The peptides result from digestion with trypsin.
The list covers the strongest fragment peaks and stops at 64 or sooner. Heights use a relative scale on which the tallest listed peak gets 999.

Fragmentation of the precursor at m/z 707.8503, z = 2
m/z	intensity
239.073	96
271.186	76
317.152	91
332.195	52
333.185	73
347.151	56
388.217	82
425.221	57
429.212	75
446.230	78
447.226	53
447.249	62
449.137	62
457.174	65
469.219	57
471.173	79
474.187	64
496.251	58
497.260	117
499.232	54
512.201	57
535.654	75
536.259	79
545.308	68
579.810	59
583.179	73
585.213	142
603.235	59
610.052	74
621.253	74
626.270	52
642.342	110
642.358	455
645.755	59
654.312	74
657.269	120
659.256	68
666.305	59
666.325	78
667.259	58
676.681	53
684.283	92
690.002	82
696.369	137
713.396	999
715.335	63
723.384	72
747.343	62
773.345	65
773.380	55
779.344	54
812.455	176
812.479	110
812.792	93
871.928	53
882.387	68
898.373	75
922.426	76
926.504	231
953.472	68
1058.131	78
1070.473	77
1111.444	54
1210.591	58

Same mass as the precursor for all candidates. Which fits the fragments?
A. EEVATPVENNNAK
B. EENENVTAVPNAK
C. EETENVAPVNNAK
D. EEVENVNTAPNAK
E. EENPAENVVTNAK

C. Matched b and y ions stand at 2 for A, 1 for B, 9 for C, 1 for D and 1 for E.

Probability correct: 99%
Fragment ions: 332.195 (y3), 429.212 (y4-NH3), 446.230 (y4), 471.173 (b4-H2O), 474.187 (ETEN internal), 496.251 (PVNNA internal), 545.308 (y5), 585.213 (b5-H2O), 603.235 (b5), 642.358 (y6), 684.283 (b6-H2O), 696.369 (y7-NH3), 713.396 (y7), 773.345 (b7), 812.455 (y8), 926.504 (y9)